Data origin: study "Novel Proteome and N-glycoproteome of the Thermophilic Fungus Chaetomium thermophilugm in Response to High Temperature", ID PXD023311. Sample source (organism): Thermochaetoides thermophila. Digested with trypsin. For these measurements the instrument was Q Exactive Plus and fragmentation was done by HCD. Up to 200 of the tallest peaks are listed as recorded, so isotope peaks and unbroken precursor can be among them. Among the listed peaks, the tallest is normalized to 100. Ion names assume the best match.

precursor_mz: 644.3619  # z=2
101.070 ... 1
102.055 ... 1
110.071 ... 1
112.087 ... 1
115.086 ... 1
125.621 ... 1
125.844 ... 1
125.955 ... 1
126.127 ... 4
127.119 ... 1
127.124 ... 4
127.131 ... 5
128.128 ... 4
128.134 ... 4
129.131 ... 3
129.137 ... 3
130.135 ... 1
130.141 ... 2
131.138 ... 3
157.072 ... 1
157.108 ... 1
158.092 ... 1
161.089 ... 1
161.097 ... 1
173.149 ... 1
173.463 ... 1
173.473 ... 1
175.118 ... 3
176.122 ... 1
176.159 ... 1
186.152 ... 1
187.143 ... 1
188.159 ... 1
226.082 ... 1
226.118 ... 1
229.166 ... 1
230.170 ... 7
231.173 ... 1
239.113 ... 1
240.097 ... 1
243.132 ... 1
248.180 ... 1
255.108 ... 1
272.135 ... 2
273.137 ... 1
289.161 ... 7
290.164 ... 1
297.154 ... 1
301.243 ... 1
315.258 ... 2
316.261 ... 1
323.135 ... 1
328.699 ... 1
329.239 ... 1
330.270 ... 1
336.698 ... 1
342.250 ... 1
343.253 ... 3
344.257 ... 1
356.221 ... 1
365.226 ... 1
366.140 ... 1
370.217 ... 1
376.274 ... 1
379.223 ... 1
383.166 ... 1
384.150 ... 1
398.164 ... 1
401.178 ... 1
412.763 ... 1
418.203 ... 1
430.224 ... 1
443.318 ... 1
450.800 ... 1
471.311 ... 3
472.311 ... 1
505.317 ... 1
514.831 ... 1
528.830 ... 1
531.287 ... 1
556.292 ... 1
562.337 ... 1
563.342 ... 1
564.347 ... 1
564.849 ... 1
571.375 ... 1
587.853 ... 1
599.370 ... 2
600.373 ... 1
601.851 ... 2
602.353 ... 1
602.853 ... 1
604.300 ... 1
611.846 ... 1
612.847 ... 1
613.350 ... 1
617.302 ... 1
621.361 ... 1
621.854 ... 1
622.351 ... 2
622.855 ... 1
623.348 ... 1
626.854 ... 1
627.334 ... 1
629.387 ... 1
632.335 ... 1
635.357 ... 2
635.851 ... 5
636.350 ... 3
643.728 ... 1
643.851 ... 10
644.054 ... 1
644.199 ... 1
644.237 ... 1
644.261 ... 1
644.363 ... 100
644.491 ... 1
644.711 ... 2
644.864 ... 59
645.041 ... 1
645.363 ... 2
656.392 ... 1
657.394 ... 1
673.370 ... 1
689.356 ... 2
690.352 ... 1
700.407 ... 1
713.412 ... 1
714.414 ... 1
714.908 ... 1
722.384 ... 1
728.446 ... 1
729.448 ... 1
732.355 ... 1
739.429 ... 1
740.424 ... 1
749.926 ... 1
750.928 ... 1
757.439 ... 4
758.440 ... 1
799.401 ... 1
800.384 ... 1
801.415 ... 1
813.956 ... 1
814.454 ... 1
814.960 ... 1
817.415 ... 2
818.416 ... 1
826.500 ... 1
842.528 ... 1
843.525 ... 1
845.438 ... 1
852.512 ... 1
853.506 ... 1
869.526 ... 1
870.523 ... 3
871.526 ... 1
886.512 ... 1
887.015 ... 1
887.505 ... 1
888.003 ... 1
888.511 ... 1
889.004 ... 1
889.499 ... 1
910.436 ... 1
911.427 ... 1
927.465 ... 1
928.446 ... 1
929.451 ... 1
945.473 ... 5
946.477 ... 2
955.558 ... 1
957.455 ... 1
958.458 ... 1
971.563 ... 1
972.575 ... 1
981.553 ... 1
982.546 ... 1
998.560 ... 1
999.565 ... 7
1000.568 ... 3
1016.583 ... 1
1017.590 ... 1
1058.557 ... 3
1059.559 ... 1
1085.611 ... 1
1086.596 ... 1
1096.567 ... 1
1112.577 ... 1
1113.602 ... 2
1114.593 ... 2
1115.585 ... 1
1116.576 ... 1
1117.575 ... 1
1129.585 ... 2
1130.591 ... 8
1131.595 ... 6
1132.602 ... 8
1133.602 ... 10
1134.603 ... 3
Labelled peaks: 101.070 -> Imm-Q; 102.055 -> Imm-E; 112.087 -> Imm-R-NH3; 126.127 -> reporter ion; 127.119 -> reporter ion; 127.124 -> reporter ion; 127.131 -> reporter ion; 128.128 -> reporter ion; 128.134 -> reporter ion; 129.131 -> reporter ion; 129.137 -> reporter ion; 130.135 -> reporter ion; 130.141 -> reporter ion; 131.138 -> reporter ion; 157.108 -> y1-H2O+; 158.092 -> y1-NH3+; 175.118 -> y1+; 176.122 -> y1+ 13C; 230.170 -> intact tag; 231.173 -> intact tag 13C; 243.132 -> int IE; 272.135 -> y2-NH3+; 273.137 -> y2-NH3+ 13C; 289.161 -> y2+; 290.164 -> y2+ 13C; 315.258 -> a1+; 316.261 -> a1+ 13C; 343.253 -> b1+; 344.257 -> b1+ 13C; 401.178 -> y3-NH3+; 418.203 -> y3+; 443.318 -> a2+; 471.311 -> b2+; 472.311 -> b2+ 13C; 531.287 -> y4+; 571.375 -> a3+; 599.370 -> b3+; 600.373 -> b3+ 13C; 632.335 -> y5+; 635.357 -> precursor-H2O++; 635.851 -> precursor-NH3++; 636.350 -> precursor-NH3++ 13C; 644.363 -> precursor++; 644.864 -> precursor++ 13C; 645.363 -> precursor++ 13C2; 656.392 -> b4+; 657.394 -> b4+ 13C; 689.356 -> y6+; 729.448 -> a5+; 739.429 -> b5-H2O+; 757.439 -> b5+; 758.440 -> b5+ 13C; 799.401 -> y7-H2O+; 800.384 -> y7-NH3+; 817.415 -> y7+; 818.416 -> y7+ 13C; 842.528 -> a6+; 843.525 -> a6+ 13C; 852.512 -> b6-H2O+; 870.523 -> b6+; 871.526 -> b6+ 13C; 927.465 -> y8-H2O+; 928.446 -> y8-NH3+; 929.451 -> y8-NH3+ 13C; 945.473 -> y8+; 946.477 -> y8+ 13C; 971.563 -> a7+; 972.575 -> a7+ 13C; 981.553 -> b7-H2O+; 982.546 -> b7-NH3+; 999.565 -> b7+; 1000.568 -> b7+ 13C; 1085.611 -> a8+; 1113.602 -> b8+
Peptide: [TMT6plex]-LQQGTIENR (99%)
Mods: a TMT 6/10/11-plex tag on the N-terminus
Calculated mass: 1286.7146 Da
Mass error: -4.1 ppm
Intensity explained: 74%
Order taken from the database: none